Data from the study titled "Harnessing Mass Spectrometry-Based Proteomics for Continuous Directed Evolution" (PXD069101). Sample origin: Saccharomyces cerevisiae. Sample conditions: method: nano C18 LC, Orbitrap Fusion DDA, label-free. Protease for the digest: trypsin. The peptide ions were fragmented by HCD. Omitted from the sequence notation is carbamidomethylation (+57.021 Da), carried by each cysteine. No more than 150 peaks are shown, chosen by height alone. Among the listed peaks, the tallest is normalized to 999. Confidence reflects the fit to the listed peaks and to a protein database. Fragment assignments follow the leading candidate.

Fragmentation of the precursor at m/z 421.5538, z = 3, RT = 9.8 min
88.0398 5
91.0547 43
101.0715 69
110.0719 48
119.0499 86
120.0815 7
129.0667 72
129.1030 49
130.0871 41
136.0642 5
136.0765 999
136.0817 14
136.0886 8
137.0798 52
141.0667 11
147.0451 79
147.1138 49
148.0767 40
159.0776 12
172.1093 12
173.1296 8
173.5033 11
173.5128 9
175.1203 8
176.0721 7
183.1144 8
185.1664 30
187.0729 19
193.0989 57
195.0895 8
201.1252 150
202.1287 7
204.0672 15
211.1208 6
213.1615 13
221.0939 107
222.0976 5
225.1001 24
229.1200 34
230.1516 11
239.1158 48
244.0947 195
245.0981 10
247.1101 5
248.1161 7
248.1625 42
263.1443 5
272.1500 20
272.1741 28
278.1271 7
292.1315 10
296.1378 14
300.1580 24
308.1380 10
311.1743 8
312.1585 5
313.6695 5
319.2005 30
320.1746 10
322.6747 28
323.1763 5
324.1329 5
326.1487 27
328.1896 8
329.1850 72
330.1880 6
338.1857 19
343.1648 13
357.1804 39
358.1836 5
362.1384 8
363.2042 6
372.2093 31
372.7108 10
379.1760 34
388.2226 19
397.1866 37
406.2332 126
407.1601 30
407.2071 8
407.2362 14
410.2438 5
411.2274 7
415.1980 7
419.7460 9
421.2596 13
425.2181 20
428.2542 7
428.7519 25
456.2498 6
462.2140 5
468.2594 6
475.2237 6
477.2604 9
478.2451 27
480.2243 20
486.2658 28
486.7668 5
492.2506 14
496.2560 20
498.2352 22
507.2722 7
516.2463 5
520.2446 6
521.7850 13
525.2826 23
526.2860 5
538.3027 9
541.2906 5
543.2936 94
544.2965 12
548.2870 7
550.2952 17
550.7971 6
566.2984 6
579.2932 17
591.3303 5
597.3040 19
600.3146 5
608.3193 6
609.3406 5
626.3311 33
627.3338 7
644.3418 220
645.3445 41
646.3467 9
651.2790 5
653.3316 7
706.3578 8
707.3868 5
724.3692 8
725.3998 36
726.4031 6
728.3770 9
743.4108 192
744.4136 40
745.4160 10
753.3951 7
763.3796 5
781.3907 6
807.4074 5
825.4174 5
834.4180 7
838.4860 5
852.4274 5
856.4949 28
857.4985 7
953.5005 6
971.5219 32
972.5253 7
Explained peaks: immonium D 88.0398, GA-CO internal 101.0715, immonium H 110.0719, GA internal 129.0667, y1-H2O 129.1030, y1-NH3 130.0871, immonium Y 136.0765, immonium Y isotope 137.0798, SA-H2O internal 141.0667, y1 147.1138, SA internal 159.0776, VT-CO internal 173.1296, VT-H2O internal 183.1144, IV-CO internal 185.1664, AD internal 187.0729, a2 193.0989, VT internal 201.1252, VT internal isotope 202.1287, TH-CO internal 211.1208, IV internal 213.1615, b2 221.0939, b2 isotope 222.0976, HS internal 225.1001, DI internal 229.1200, y2-H2O 230.1516, TH internal 239.1158, GAD internal 244.0947, GAD internal isotope 245.0981, y2 248.1625, y5-H2O 2+ 263.1443, y5 2+ 272.1500, HSA-H2O internal 278.1271, b3 292.1315, HSA internal 296.1378, ADI internal 300.1580, THS-H2O internal 308.1380, y6-H2O 2+ 313.6695, y3 319.2005, VTH-H2O internal 320.1746, y6 2+ 322.6747, y6 2+ isotope 323.1763, THS internal 326.1487, DIV internal 328.1896, VTH internal 338.1857, GADI internal 357.1804, GADI internal isotope 358.1836, y7-H2O 2+ 363.2042, y7 2+ 372.2093, y7 2+ isotope 372.7108, y4-H2O 388.2226, THSA internal 397.1866, y4 406.2332, b4 407.1601, y4 isotope 407.2362, y8-H2O 2+ 419.7460, VTHS internal 425.2181, y8 2+ 428.7519, y9-H2O 2+ 477.2604, y9 2+ 486.2658, y9 2+ isotope 486.7668, a5 492.2506, b5 520.2446, y10 2+ 521.7850, y5-H2O 525.2826, y5-H2O isotope 526.2860, y11-H2O 2+ 541.2906, y5 543.2936, y5 isotope 544.2965, y11 2+ 550.2952, y11 2+ isotope 550.7971, y6-H2O 626.3311, y6-H2O isotope 627.3338, y6 644.3418, y6 isotope 645.3445, y6 2nd isotope 646.3467, y7-H2O 725.3998, y7-H2O isotope 726.4031, y7 743.4108, y7 isotope 744.4136, y7 2nd isotope 745.4160, y8-H2O 838.4860, y8 856.4949, y8 isotope 857.4985, y9 971.5219, y9 isotope 972.5253
Peptide: YGADIVTHSATK
Reliability: confident
Other candidates: none
Mods: none; Calculated mass: 1261.6303 Da; Error: +7.4 ppm; Bond coverage: 11 of 11; Protein: Homocysteine/cysteine synthase (MET17, P06106); Protein positions: 198-209; Order not shown by the fragments: none